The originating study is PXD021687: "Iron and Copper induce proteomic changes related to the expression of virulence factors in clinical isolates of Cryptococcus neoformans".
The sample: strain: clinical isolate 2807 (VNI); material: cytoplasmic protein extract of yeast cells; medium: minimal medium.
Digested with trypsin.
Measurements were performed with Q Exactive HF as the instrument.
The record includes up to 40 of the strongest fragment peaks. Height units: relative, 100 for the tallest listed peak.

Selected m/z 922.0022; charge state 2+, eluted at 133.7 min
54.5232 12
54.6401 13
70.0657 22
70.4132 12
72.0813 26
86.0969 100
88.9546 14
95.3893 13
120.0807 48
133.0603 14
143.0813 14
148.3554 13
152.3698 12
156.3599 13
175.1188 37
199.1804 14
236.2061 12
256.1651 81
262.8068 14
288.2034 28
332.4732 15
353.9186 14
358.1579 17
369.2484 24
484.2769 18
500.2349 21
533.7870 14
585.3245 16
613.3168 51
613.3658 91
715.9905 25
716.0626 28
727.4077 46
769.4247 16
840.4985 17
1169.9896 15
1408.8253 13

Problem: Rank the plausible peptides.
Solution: AALIDELYNLNPEVLR (99%)

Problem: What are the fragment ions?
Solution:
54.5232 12 n/a
54.6401 13 n/a
70.0657 22 imm. P
70.4132 12 n/a
72.0813 26 imm. V
86.0969 100 imm. L/I
88.9546 14 n/a
95.3893 13 n/a
120.0807 48 n/a
133.0603 14 n/a
143.0813 14 b2
148.3554 13 n/a
152.3698 12 n/a
156.3599 13 n/a
175.1188 37 y1
199.1804 14 n/a
236.2061 12 n/a
256.1651 81 b3
262.8068 14 n/a
288.2034 28 y2
332.4732 15 n/a
353.9186 14 n/a
358.1579 17 internal IDE
369.2484 24 b4
484.2769 18 b5
500.2349 21 n/a
533.7870 14 n/a
585.3245 16 a6
613.3168 51 b6
613.3658 91 y5
715.9905 25 n/a
716.0626 28 n/a
727.4077 46 y6
769.4247 16 n/a
840.4985 17 y7
1169.9896 15 n/a
1408.8253 13 n/a

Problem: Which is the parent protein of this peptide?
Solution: Hydroxyethylthiazole kinase (CNAG_04230, J9VR92), residues 514 to 529.

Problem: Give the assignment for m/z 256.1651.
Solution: The identity of the m/z 256.1651 peak is b3: the first 3 residues (AAL), charge 1+.

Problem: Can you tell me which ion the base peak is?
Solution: You are looking at imm. L/I at m/z 86.0969, which corresponds to the immonium ion of leucine or isoleucine.